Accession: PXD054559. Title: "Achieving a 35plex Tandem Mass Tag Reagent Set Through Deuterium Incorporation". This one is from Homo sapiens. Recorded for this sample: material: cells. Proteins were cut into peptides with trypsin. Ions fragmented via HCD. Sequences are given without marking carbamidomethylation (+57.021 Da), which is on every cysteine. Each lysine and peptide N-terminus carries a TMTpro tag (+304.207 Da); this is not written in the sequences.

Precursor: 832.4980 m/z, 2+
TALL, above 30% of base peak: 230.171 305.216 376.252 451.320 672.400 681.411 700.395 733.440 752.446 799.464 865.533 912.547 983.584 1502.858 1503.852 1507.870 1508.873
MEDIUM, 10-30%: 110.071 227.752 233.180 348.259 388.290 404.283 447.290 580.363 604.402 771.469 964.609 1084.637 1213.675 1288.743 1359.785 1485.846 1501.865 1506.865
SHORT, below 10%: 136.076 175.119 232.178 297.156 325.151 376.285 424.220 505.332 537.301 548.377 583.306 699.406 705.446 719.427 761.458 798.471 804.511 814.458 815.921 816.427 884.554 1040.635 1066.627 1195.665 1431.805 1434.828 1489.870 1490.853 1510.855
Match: AAN[-17.0265]GVVLATEK [0.70] / anything else [0.30]
Fragment assignments: {"451.320": "y(1)", "580.363": "y(2)", "681.411": "y(3)", "752.446": "y(4)", "865.533": "y(5)", "964.609": "y(6)", "1288.743": "y(10)", "376.252": "b(1)", "447.290": "b(2)", "700.395": "b(5)", "799.464": "b(6)", "912.547": "b(7)", "983.584": "b(8)", "1084.637": "b(9)", "1213.675": "b(10)", "1066.627": "b(9)-H2O", "1195.665": "b(10)-H2O", "348.259": "a(1)", "672.400": "a(5)", "771.469": "a(6)", "884.554": "a(7)", "325.151": "internal-AN[-17.0265]GV", "305.216": "whole tag"}